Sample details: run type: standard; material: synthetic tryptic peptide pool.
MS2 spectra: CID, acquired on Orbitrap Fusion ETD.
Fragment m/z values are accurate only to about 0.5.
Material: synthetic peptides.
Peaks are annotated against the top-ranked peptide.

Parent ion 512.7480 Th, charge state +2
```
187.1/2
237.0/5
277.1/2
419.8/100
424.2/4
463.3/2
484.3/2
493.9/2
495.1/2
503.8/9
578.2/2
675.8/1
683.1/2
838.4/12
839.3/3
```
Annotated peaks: y7 = 838.4; y7 2+ = 419.8; y8 2+ = 463.3; b2 = 187.1; p-H2O 2+ = 503.8; y7 M+1 = 839.3
Likeliest peptide: VSPYGFFAH
Conf.: confident, 99%
Mods: none
Cleavage: one end was not made by the enzyme
Order not fixed by the main ion series: P3-H9